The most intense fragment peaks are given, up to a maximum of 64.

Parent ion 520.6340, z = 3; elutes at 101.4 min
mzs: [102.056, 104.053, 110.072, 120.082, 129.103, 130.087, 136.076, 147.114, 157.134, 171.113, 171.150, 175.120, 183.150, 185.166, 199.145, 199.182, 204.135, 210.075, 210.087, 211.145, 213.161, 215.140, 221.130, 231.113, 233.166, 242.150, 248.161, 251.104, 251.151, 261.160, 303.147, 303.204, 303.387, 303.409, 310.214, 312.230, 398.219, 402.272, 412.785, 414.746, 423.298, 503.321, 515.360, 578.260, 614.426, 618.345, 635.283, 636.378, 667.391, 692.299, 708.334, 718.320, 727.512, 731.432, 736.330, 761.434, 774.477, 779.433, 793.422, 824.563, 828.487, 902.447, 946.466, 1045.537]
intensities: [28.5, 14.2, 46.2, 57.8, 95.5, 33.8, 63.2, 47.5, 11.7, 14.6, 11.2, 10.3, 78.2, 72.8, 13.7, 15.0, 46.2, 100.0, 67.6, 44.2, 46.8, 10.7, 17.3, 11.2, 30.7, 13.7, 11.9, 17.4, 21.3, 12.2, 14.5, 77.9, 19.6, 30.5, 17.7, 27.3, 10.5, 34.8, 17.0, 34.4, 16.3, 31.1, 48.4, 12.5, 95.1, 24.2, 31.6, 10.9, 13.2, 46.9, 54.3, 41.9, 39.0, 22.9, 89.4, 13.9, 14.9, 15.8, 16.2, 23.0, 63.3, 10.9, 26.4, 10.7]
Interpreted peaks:
147.114 → y1 +K
204.135 → y2 +G
303.204 → y3 +V
402.272 → y4 +V
515.360 → y5 +L
614.426 → y6 +V
727.512 → y7 +L
824.563 → y8 +P
412.785 → y8++
578.260 → b4
635.283 → b5 +G
736.330 → b6 +T
946.466 → b8 +PL
1045.537 → b9 +V
129.103 → y1-H2O
130.087 → y1-NH3
303.147 → b2-NH3
718.320 → b6-H2O
708.334 → a6
310.214 → int PLV
312.230 → int VLV
423.298 → int PLVL
102.056 → immonium E
136.076 → immonium Y
Top hit: YREEGTPLVLVVGK (prob. 0.99)
Modifications: none; Theoretical neutral mass: 1558.8719 Da; Precursor error: +5.3 ppm; Share of listed intensity explained: 47%; Bonds covered: 10 of 13; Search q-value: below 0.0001; Order taken from the database: Y1-E4

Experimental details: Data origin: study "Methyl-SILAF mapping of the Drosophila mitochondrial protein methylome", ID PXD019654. Species of origin: Drosophila melanogaster. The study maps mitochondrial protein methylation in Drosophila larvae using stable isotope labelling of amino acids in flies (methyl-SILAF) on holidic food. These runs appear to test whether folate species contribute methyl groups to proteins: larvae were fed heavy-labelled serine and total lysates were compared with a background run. For digestion, trypsin was used. Fragmentation | HCD.